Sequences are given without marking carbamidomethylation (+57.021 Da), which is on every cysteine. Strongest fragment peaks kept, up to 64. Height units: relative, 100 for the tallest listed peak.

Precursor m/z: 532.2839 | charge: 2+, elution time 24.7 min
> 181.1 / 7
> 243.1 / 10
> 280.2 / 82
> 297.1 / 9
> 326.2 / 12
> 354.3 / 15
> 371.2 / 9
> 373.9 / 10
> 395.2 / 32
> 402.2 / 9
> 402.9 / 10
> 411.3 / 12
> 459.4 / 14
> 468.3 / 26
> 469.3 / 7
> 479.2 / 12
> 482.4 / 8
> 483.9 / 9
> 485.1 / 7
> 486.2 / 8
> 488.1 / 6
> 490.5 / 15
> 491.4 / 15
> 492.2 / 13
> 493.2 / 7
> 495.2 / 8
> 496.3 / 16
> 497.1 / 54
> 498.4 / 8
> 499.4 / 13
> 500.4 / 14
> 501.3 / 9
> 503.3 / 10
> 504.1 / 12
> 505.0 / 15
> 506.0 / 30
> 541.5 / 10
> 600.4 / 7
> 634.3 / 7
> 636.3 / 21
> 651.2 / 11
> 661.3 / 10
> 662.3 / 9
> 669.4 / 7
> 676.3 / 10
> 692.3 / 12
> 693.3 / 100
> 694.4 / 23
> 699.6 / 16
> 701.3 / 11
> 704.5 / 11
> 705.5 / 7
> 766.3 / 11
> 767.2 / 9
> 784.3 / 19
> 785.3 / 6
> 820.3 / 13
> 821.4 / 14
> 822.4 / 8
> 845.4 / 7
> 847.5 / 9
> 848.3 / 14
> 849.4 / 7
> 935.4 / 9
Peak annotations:
181.1	y1
280.2	y2
395.2	y3
636.3	y5
693.3	y6
821.4	y7
411.3	y7^2
935.4	y9
468.3	y9^2
243.1	b4
371.2	b5
669.4	b8
784.3	b9
676.3	y6-17
651.2	b8-18
766.3	b9-18
694.4	y6 isotope
785.3	b9 isotope
822.4	y7 isotope
Rank 1: GAGGQGQLDVR(+6)
Estimated confidence: firm, 99%
PTMs: a heavy SILAC label on R11
Molecular formula: C36[13C]6H72N16O16
Theoretical neutral mass: 1062.5513 Da
Error: +1.8 ppm
Cleavages seen: 7 of 10
Species: Homo sapiens

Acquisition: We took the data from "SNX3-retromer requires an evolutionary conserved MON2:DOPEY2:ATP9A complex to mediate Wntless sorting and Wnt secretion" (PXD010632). The material is from Homo sapiens. Sample conditions: strain: RPE-1; material: cell lysate; extract: GFP nanotrap immunoprecipitation; silac channels: GFP (light), GFP-SNX3 (medium), GFP-SNX12 (heavy). Digestion protease: trypsin. The instrument was LTQ Orbitrap Velos, and the fragmentation method was CID. Fragment masses are of low resolution, good to about 0.5 m/z.